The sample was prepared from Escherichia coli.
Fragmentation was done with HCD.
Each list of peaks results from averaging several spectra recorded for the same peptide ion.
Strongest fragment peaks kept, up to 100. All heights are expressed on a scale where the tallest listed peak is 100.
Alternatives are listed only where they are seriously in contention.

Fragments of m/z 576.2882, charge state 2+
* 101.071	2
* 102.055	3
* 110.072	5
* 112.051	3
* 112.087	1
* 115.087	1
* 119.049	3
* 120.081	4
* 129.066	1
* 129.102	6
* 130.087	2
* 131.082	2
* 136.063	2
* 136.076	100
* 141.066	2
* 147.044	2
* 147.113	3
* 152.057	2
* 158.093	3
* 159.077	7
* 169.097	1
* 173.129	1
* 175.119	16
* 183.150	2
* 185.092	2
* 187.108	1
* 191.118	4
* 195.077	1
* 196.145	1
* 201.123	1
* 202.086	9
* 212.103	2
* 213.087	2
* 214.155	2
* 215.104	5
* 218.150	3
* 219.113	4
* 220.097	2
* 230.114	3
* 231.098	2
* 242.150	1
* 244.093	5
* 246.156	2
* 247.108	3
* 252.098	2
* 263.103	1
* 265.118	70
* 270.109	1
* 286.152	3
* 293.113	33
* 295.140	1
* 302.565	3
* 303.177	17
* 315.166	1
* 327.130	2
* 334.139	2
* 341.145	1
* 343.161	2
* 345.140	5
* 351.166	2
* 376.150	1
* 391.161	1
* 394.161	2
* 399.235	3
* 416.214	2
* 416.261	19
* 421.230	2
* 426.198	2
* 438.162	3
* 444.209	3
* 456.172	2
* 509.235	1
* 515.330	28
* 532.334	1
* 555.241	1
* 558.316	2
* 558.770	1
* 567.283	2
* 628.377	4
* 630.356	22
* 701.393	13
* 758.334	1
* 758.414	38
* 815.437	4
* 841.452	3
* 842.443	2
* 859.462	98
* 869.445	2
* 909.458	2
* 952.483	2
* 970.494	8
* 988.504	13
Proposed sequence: YETGADVIGAR
Confidence: 0.99
Next best: none found
Modified residues: none
Elemental formula: C49H78N14O18
Calculated mass: 1150.5619 Da
Intensity explained: 82%
Cleavages seen: 10 of 10
Residues whose order the peaks leave open: none
Peaks accounted for:
175.119 → y1+
246.156 → y2+
303.177 → y3+
416.261 → y4+
515.330 → y5+
630.356 → y6+
701.393 → y7+
758.414 → y8+
859.462 → y9+
988.504 → y10+
293.113 → b2+
394.161 → b3+
158.093 → y1-NH3+
286.152 → y3-NH3+
399.235 → y4-NH3+
841.452 → y9-H2O+
842.443 → y9-NH3+
421.230 → y9-H2O++
970.494 → y10-H2O+
376.150 → b3-H2O+
265.118 → a2+
567.283 → p-H2O++
101.071 → int GA-CO
129.066 → int GA
131.082 → int TG-CO
141.066 → int TG-H2O
159.077 → int TG
187.108 → int DV-CO
212.103 → int TGA-H2O
213.087 → int ET-H2O
215.104 → int DV
230.114 → int TGA
231.098 → int ET
242.150 → int IGA
244.093 → int GAD
343.161 → int GADV
345.140 → int TGAD
102.055 → immonium E
112.087 → immonium R-NH3
136.076 → immonium Y